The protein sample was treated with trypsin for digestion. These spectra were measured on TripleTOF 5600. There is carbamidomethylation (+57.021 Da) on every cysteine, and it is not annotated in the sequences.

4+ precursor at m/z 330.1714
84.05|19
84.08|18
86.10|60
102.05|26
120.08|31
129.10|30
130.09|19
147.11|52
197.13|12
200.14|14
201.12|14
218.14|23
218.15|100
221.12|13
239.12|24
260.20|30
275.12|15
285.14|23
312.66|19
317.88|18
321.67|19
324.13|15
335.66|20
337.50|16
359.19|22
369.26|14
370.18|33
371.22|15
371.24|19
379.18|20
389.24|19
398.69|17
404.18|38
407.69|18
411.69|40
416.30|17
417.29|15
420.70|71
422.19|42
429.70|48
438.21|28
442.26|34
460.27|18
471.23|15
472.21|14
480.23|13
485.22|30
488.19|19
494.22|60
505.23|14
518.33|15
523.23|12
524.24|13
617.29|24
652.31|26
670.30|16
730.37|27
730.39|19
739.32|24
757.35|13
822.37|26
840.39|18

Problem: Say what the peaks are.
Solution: y2 = 218.15 | b7-H2O(2+) = 420.70 | b8(2+) = 494.22 | Imm-L/I = 86.10 | y1 = 147.11 | b7(2+) = 429.70 | b3 = 422.19 | b3-H2O = 404.18 | y4-H2O = 442.26 | b6-H2O(2+) = 370.18 | Imm-F = 120.08 | y1-H2O = 129.10 | b8-H2O(2+) = 485.22 | Imm-E = 102.05 | b5-H2O = 652.31 | b6-H2O = 739.32 | b5(2+) = 335.66 | y1-NH3 = 130.09 | Imm-E-H2O = 84.05 | b7-H2O = 840.39 | Imm-K-NH3 = 84.08 | y4 = 460.27 | b5 = 670.30 | HH internal = 275.12 | b4-H2O = 505.23 | y2-NH3 = 201.12 | b6 = 757.35 | b4 = 523.23

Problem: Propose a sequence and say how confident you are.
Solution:
#1 FHHTFSTEIAK (99%)

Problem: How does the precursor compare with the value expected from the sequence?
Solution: Since the calculated m/z is 330.1701, the error works out to +3.9 ppm.